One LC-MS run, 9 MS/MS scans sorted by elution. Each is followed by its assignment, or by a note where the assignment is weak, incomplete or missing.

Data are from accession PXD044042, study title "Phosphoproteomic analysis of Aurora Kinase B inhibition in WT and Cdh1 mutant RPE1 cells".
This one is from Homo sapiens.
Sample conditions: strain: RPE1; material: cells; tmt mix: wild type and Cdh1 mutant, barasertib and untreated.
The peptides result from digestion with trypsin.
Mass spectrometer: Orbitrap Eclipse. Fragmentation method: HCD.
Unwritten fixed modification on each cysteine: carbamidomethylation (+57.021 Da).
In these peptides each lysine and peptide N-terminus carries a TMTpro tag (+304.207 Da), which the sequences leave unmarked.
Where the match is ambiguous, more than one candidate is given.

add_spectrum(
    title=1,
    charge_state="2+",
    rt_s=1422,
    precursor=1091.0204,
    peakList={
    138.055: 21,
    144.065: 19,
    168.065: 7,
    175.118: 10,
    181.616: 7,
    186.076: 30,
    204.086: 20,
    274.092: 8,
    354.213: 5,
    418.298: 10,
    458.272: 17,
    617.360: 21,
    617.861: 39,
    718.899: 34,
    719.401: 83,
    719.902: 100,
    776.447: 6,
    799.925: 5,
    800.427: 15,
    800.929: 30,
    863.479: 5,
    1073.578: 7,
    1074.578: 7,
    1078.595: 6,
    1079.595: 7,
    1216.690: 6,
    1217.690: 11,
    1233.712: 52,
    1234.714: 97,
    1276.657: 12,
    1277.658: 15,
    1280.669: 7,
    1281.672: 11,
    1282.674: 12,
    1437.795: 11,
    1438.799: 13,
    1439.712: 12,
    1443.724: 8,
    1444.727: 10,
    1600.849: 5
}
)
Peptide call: LAGTESPVR plus O-linked sugar of composition HexNAc1Hex1NeuAc2 (+947.323 Da), site not determined
Estimated probability: 90%
Other possibilities: none in contention
Annotated peaks: 175.12 [y1], 458.27 [y4], 418.30 [b1], 776.45 [b5], 863.48 [b6], 354.21 [y3-NH3], 138.06 [ox HexNAc fragment], 144.07 [ox HexNAc fragment], 168.07 [ox HexNAc-2H2O], 186.08 [ox HexNAc-H2O], 204.09 [ox HexNAc], 274.09 [ox NeuAc-H2O], 617.36 [Y0++], 718.90 [Y1++], 1233.71 [Y0]

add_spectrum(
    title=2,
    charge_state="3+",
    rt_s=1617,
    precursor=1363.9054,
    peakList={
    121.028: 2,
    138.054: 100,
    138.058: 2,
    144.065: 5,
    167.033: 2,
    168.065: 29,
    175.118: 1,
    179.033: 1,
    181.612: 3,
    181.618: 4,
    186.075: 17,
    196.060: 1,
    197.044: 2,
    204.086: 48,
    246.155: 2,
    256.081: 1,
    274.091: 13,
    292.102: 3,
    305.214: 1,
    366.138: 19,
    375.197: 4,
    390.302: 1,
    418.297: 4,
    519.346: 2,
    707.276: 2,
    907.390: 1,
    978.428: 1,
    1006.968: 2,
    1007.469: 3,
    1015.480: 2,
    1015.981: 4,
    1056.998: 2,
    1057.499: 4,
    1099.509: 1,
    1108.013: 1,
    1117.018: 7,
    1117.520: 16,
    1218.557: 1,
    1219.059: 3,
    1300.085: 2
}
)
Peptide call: LTSCATNASICGDEAR carrying about 2060 Da of N-glycan of unsettled composition
Estimated probability: 90%
Other possibilities: none in contention
Annotated peaks: 175.12 [y1], 246.16 [y2], 375.20 [y3], 707.28 [y6], 907.39 [y8], 978.43 [y9], 418.30 [b1], 519.35 [b2], 390.30 [a1], 138.05 [ox HexNAc fragment], 144.07 [ox HexNAc fragment], 168.07 [ox HexNAc-2H2O], 186.08 [ox HexNAc-H2O], 204.09 [ox HexNAc], 274.09 [ox NeuAc-H2O], 292.10 [ox NeuAc], 366.14 [ox HexHexNAc], 1015.48 [Y0++], 1117.02 [Y1++], 1218.56 [Y2++], 305.21 [whole tag], 1015.98 [Y0++ isotope], 1117.52 [Y1++ isotope], 1219.06 [Y2++ isotope]

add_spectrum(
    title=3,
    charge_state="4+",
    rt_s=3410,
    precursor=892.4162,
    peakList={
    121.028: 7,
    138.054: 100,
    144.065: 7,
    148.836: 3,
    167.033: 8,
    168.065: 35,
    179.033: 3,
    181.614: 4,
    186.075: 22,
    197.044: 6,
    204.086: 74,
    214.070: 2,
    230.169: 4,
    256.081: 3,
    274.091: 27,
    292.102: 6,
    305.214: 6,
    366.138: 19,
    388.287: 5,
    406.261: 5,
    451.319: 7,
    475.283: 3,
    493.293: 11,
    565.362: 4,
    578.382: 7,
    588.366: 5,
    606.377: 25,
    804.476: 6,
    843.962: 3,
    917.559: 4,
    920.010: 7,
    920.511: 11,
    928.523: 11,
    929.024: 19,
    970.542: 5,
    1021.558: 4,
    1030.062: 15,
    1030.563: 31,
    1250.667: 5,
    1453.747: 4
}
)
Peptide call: TSIPTINMEN[Glycan:HexNAc3Hex5NeuAc1]K
Estimated probability: 90%
Other possibilities: none in contention
Precursor error: +0.3 ppm
Order not shown by the fragments: P4-T5, N7-E9
Annotated peaks: 451.32 [y1], 565.36 [y2], 1250.67 [y8], 406.26 [b1], 493.29 [b2], 606.38 [b3], 804.48 [b5], 917.56 [b6], 475.28 [b2-H2O], 588.37 [b3-H2O], 578.38 [a3], 138.05 [ox HexNAc fragment], 144.07 [ox HexNAc fragment], 168.07 [ox HexNAc-2H2O], 186.08 [ox HexNAc-H2O], 204.09 [ox HexNAc], 274.09 [ox NeuAc-H2O], 292.10 [ox NeuAc], 366.14 [ox HexHexNAc], 928.52 [Y0++], 1030.06 [Y1++], 305.21 [whole tag], 929.02 [Y0++ isotope], 1030.56 [Y1++ isotope]

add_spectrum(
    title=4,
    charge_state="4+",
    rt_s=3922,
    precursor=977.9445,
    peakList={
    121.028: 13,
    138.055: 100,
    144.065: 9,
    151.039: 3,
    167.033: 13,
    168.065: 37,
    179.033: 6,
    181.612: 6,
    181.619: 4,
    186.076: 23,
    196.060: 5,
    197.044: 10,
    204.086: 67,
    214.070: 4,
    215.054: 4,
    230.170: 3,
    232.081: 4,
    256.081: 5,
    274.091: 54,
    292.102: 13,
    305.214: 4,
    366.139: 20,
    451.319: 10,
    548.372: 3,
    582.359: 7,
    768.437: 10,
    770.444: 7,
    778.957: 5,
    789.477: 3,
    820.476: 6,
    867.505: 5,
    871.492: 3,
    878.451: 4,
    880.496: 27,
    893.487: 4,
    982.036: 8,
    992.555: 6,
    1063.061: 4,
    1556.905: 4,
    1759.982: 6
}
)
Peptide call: NATVVWMK carrying about 2352 Da of N-glycan of unsettled composition
Estimated probability: 90%
Other possibilities: none in contention
Annotated peaks: 451.32 [y1], 582.36 [y2], 768.44 [y3], 867.51 [y4], 789.48 [b5], 138.06 [ox HexNAc fragment], 144.07 [ox HexNAc fragment], 168.07 [ox HexNAc-2H2O], 186.08 [ox HexNAc-H2O], 204.09 [ox HexNAc], 274.09 [ox NeuAc-H2O], 292.10 [ox NeuAc], 366.14 [ox HexHexNAc], 778.96 [Y0++], 880.50 [Y1++], 982.04 [Y2++], 1063.06 [Y3++], 1556.91 [Y0], 1759.98 [Y1], 305.21 [whole tag]

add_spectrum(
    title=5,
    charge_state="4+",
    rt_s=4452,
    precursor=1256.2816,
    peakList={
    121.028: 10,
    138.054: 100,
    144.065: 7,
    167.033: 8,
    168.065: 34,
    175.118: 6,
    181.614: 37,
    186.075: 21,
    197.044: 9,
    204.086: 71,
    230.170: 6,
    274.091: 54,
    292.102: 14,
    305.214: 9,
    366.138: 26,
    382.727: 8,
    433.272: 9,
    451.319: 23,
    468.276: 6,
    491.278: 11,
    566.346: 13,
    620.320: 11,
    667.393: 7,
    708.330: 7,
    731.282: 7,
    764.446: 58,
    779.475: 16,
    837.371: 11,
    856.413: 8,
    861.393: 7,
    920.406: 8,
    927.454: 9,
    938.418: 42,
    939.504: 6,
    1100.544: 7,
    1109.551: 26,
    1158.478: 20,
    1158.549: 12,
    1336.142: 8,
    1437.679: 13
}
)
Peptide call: CVYEALCNTTSECPPPVITR, glycosylated (about 2351 Da of glycan, composition uncertain)
Estimated probability: 90%
Other possibilities: none in contention
Annotated peaks: 175.12 [y1], 779.48 [y7], 939.50 [y8], 856.41 [b4], 927.45 [b5], 138.05 [ox HexNAc fragment], 144.07 [ox HexNAc fragment], 168.07 [ox HexNAc-2H2O], 186.08 [ox HexNAc-H2O], 204.09 [ox HexNAc], 366.14 [ox HexHexNAc], 1336.14 [Y0++], 1437.68 [Y1++], 305.21 [whole tag]

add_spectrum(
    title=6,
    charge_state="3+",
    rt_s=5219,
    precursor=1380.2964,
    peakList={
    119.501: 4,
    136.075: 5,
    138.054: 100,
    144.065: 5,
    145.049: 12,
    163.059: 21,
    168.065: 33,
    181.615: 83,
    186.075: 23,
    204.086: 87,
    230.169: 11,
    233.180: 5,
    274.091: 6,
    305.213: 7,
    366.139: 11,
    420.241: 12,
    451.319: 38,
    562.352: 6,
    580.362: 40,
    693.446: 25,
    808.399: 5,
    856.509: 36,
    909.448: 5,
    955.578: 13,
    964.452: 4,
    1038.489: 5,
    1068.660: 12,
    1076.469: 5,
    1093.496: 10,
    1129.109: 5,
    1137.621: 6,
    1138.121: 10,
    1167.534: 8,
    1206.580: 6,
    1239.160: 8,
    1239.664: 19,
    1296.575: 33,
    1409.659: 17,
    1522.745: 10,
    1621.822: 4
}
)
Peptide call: DN[Glycan:HexNAc2Hex9]ATEEEILVYLEK
Estimated probability: 90%
Other possibilities: none in contention
Precursor error: +1.1 ppm
Order not shown by the fragments: N2-E6
Annotated peaks: 451.32 [y1], 580.36 [y2], 693.45 [y3], 856.51 [y4], 955.58 [y5], 1068.66 [y6], 420.24 [b1], 964.45 [b6], 1093.50 [b7], 1206.58 [b8], 562.35 [y2-H2O], 1076.47 [b7-NH3], 138.05 [ox HexNAc fragment], 144.07 [ox HexNAc fragment], 168.07 [ox HexNAc-2H2O], 186.08 [ox HexNAc-H2O], 204.09 [ox HexNAc], 366.14 [ox HexHexNAc], 1137.62 [Y0++], 1239.16 [Y1++], 136.08 [immonium Y], 305.21 [whole tag], 1138.12 [Y0++ isotope], 1239.66 [Y1++ isotope]

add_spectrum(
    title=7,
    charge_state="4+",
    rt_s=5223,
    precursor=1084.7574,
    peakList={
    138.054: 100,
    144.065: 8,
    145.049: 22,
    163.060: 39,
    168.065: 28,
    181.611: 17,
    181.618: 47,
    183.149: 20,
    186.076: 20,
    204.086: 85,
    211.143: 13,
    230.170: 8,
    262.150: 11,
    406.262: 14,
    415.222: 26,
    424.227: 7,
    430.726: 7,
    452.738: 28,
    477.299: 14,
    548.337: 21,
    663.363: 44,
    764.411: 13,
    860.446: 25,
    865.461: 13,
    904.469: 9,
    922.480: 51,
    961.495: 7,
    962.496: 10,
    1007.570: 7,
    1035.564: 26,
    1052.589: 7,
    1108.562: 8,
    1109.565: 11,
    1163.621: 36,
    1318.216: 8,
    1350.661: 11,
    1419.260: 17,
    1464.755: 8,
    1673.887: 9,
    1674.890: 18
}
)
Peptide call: unidentified

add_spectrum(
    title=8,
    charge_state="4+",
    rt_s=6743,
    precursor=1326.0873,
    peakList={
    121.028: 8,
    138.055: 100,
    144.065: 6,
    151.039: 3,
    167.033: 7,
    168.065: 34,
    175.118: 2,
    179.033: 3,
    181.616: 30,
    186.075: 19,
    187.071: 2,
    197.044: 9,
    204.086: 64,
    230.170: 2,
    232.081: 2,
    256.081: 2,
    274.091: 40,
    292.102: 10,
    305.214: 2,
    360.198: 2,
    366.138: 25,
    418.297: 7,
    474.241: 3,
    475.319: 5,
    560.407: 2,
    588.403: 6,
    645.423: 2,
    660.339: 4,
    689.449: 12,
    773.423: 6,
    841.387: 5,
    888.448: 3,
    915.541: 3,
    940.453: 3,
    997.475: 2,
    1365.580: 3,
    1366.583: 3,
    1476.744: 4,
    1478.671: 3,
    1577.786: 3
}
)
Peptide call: unidentified

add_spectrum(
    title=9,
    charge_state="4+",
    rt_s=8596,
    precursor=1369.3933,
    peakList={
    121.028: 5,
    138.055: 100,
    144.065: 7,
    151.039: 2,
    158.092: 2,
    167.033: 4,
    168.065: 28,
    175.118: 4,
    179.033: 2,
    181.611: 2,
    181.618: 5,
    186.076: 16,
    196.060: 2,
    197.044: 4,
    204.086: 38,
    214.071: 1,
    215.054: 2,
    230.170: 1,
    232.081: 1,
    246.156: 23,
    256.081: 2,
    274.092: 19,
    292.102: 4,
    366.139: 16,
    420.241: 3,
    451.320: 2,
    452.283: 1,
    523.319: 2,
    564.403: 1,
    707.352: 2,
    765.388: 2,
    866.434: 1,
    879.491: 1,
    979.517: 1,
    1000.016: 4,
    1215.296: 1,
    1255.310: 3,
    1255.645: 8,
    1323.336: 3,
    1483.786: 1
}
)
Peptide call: unidentified